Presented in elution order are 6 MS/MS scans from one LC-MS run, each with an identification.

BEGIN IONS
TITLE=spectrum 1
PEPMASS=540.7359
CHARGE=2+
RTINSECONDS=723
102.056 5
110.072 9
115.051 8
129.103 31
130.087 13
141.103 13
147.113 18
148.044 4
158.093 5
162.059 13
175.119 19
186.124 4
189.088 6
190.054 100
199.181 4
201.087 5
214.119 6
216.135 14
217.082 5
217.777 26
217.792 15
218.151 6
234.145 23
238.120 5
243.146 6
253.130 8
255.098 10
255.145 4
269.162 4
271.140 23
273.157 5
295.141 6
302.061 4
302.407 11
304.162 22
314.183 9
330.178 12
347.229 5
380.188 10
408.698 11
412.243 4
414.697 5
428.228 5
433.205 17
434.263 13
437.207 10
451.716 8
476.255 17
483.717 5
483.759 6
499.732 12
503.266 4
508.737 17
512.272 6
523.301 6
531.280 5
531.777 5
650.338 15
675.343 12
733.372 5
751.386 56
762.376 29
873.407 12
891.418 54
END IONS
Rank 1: [+42.0106]-M[+15.9949]ESK[+114.0429]EER
Confidence in the match: confident
Explained intensity: 39%
Stretches of unproven order: none
Annotated peaks: b1 = 190.05, y6 = 891.42, y5 = 762.38, y2 = 304.16, y1 = 175.12, prec-CH4SO++ = 508.74, y3 = 433.21, a1 = 162.06, y4 = 675.34, y6-H2O = 873.41, b2-CH4SO = 255.10, y6-H2O++ = 437.21, imm. E = 102.06, y1-NH3 = 158.09

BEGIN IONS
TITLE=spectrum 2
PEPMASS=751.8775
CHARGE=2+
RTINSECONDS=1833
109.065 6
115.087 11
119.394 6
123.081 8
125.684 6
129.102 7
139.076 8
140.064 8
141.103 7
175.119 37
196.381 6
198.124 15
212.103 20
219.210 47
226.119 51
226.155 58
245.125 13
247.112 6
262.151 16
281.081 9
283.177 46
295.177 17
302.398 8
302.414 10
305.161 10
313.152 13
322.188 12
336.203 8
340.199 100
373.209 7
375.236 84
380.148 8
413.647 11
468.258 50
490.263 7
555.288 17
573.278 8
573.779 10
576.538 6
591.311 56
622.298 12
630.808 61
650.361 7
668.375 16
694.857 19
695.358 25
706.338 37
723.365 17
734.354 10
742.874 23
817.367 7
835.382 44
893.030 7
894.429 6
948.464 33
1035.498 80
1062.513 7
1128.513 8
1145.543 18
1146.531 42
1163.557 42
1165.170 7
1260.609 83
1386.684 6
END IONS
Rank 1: K[+114.0429]PQSLEDTDLSR
Confidence in the match: confident
Explained intensity: 70%
Stretches of unproven order: none
Annotated peaks: b2 = 340.20, y3 = 375.24, y11 = 1260.61, y9 = 1035.50, y11++ = 630.81, y5 = 591.31, internal-PQ = 226.12, b3 = 468.26, y7 = 835.38, y10 = 1163.56, y10-NH3 = 1146.53, y6 = 706.34, y1 = 175.12, y8 = 948.46, prec-H2O++ = 742.87, y10-H2O = 1145.54, b4 = 555.29, y2 = 262.15, b5 = 668.38, internal-PQ-CO = 198.12, y2-NH3 = 245.13, internal-PQS = 313.15, y11-NH3++ = 622.30, b2-H2O = 322.19, y10-H2O++ iso1 = 573.78, y10-H2O++ = 573.28, b9 = 1128.51, y4 = 490.26, b5-H2O = 650.36, y7-H2O = 817.37, b7-H2O = 894.43

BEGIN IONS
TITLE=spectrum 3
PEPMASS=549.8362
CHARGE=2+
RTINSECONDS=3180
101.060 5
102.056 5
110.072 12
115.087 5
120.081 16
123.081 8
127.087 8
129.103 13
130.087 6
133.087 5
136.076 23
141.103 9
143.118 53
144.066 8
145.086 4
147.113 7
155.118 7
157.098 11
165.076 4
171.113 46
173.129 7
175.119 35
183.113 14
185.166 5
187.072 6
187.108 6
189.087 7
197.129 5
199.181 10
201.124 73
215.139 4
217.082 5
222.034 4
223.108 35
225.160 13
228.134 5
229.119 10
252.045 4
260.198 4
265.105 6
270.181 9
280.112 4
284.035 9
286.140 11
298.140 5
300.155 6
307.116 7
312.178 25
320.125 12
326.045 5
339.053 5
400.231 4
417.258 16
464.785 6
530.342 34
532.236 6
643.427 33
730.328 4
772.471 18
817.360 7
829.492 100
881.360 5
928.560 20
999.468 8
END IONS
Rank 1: GLVGEIIK[+114.0429]R
Confidence in the match: confident
Explained intensity: 49%
Stretches of unproven order: G1-L2
Annotated peaks: y6 = 829.49, a2 = 143.12, b2 = 171.11, y1 = 175.12, y3 = 530.34, y4 = 643.43, y7 = 928.56, y5 = 772.47, y2 = 417.26, internal-VG-CO = 129.10, internal-VG = 157.10, internal-VGE = 286.14, b3 = 270.18, internal-GE = 187.07, y7++ = 464.79, internal-GEI = 300.16, imm. E = 102.06, y2-NH3 = 400.23

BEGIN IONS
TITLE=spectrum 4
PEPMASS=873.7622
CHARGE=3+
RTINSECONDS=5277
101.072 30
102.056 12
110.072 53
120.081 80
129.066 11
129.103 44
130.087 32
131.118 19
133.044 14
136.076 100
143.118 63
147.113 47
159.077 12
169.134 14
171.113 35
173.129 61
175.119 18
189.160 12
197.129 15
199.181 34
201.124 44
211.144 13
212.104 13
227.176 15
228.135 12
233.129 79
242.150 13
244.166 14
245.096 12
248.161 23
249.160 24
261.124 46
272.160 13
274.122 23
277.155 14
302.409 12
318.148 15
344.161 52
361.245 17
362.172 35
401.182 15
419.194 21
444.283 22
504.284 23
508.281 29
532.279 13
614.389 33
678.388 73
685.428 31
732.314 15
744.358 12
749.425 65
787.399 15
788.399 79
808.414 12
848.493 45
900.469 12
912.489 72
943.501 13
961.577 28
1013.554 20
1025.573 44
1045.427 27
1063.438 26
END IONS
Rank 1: TVDGM[+15.9949]QQEGTPYTGILYAGIM[+15.9949]LTK
Confidence in the match: probable
Explained intensity: 56%
Stretches of unproven order: T1-V2, D3-T10, P11-I15, G19-I20
Annotated peaks: imm. Y = 136.08, y6 = 678.39, y8 = 912.49, y7 = 749.43, a2 = 173.13, internal-TPY-H2O = 344.16, y1 = 147.11, y8-CH4SO = 848.49, b2 = 201.12, y9 = 1025.57, y1-H2O = 129.10, internal-TPY = 362.17, y6-CH4SO = 614.39, y1-NH3 = 130.09, y7-CH4SO = 685.43, imm. Q = 101.07, y4 = 508.28, y9-CH4SO = 961.58, b10-H2O = 1045.43, b10 = 1063.44, y9-H2O++ = 504.28, y2 = 248.16, y4-CH4SO = 444.28, internal-GTPY = 419.19, y3 = 361.25, internal-GIM[+15.9949] = 318.15, internal-TGI = 272.16, internal-PYTGI = 532.28, internal-AGI = 242.15, imm. E = 102.06

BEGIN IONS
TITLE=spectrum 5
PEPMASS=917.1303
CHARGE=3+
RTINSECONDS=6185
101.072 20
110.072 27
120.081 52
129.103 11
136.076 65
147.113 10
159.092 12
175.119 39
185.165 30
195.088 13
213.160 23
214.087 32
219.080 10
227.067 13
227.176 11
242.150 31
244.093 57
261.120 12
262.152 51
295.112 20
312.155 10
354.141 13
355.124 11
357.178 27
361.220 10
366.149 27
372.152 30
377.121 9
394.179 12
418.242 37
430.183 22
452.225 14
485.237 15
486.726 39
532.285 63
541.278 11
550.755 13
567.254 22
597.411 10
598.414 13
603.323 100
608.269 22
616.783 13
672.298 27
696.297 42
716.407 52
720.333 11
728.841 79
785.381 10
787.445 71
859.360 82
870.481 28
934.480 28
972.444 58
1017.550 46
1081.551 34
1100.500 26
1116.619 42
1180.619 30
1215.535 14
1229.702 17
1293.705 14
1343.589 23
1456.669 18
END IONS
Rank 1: HGGTVDEYLQDQLIVFM[+15.9949]ALANGVSR
Confidence in the match: confident
Explained intensity: 91%
Stretches of unproven order: H1-G2, G3-V5
Annotated peaks: y6 = 603.32, b8 = 859.36, b13++ = 728.84, y8 = 787.45, imm. Y = 136.08, y5 = 532.29, b9 = 972.44, internal-QD = 244.09, imm. F = 120.08, y7 = 716.41, y2 = 262.15, y10-CH4SO = 1017.55, y11-CH4SO = 1116.62, b7 = 696.30, y1 = 175.12, b9++ = 486.73, y4 = 418.24, y10 = 1081.55, internal-LQ = 242.15, internal-QDQ = 372.15, y11 = 1180.62, internal-IV-CO = 185.17, y9 = 934.48, y9-CH4SO = 870.48, b12++ = 672.30, imm. H = 110.07, internal-FM[+15.9949]A = 366.15, internal-LQD = 357.18, b10 = 1100.50, internal-IV = 213.16, b12 = 1343.59, b8++ = 430.18, b6 = 567.25, b11++ = 608.27, internal-FM[+15.9949] = 295.11, imm. Q = 101.07, b13 = 1456.67, y12-CH4SO = 1229.70, internal-LQDQ = 485.24, b11 = 1215.54, b5 = 452.23, y12 = 1293.71, b10++ = 550.76, b2 = 195.09, internal-VFM[+15.9949] = 394.18, b13-NH3++ = 720.33, y10++ = 541.28, internal-LI = 227.18, b14++ = 785.38, internal-M[+15.9949]A = 219.08, y3 = 361.22

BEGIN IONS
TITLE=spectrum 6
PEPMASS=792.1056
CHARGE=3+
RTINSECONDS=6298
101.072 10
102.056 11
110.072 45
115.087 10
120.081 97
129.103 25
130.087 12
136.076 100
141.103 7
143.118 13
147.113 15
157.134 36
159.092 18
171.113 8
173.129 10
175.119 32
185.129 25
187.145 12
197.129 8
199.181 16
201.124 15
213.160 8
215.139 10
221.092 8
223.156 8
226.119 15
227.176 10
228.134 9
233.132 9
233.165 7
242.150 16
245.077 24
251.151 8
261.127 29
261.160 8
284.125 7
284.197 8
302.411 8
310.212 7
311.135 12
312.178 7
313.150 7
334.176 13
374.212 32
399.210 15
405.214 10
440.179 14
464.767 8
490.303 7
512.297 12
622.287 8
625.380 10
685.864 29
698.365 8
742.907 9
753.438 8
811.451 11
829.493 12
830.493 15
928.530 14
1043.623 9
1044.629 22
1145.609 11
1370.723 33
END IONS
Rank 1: ALYGLLM[+15.9949]LLPQSSAFQLLSHR
Confidence in the match: confident
Explained intensity: 65%
Stretches of unproven order: A1-L2, Y3-G4, L5-L9, P10-Q11, S12-F15
Annotated peaks: imm. Y = 136.08, imm. F = 120.08, imm. H = 110.07, a2 = 157.13, y12 = 1370.72, internal-LLM[+15.9949] = 374.21, y1 = 175.12, internal-LM[+15.9949] = 261.13, y12++ = 685.86, b2 = 185.13, internal-QL = 242.15, internal-LL-CO = 199.18, y3 = 399.21, internal-PQ = 226.12, internal-LS = 201.12, internal-GL-CO = 143.12, internal-LYG = 334.18, y4 = 512.30, y10 = 1145.61, imm. Q = 101.07, b4 = 405.21, y5 = 625.38, internal-LL = 227.18, internal-LS-CO = 173.13, internal-LM[+15.9949]-CO = 233.13, internal-GL = 171.11, internal-YG = 221.09, internal-GLL = 284.20, y6 = 753.44, y2 = 312.18, internal-PQS = 313.15

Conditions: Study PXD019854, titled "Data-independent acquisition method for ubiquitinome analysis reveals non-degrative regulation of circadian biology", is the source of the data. Species of origin: Homo sapiens. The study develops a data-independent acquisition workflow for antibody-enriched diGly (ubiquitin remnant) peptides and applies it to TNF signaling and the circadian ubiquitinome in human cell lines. Recorded for this sample: strain: U2OS; material: cells; treatment: MG132 (proteasome inhibitor); dose: 10 µM; time: 4 h; medium: DMEM with 10% fetal bovine serum; extract: diGly (K-ε-GG) antibody enrichment; fraction: pool P1. Digested with trypsin. The instrument in this experiment was Q Exactive; ions were fragmented by HCD.